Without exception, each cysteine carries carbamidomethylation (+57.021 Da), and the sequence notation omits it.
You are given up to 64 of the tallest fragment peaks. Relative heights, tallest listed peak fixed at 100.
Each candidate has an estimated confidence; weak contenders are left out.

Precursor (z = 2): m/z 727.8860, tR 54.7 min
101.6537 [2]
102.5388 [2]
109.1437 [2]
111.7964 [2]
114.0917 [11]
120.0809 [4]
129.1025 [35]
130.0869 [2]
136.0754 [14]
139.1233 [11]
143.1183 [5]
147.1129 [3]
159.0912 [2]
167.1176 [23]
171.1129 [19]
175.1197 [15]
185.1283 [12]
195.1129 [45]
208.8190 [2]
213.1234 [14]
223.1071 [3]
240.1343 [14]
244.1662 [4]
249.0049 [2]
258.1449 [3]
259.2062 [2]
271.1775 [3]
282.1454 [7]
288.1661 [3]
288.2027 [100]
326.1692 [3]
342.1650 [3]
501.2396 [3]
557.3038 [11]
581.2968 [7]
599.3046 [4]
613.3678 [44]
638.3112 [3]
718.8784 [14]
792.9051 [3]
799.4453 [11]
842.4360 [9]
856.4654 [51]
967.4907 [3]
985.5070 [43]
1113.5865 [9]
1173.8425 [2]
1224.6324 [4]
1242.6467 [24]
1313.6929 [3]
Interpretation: LGLSNGGQIPDDLR
P(correct): 40%
Competing matches: something unlisted - 60%
Measured neutral mass: 1453.757 Da
Annotation:
143.1183: a2
171.1129: b2
175.1197: y1
240.1343: int GLS-H2O
258.1449: int GLS
271.1775: y2-NH3
288.2027: y2
326.1692: int IPD
501.2396: y4-NH3
581.2968: b7-H2O
599.3046: b7
718.8784: parent-H2O^2+
856.4654: y7

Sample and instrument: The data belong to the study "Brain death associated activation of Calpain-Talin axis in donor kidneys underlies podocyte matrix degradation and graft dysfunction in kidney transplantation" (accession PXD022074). The sample under study is from Homo sapiens. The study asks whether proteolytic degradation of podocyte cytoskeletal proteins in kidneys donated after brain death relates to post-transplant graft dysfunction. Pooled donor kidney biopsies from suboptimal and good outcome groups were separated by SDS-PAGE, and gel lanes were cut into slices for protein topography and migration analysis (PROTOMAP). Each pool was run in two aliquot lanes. Recorded for this sample: run type: fraction series; material: kidney cortex biopsy, pooled; fraction: gel slice 09. Enzymatic digestion was performed using trypsin. Mass spectrometer used: Q Exactive HF.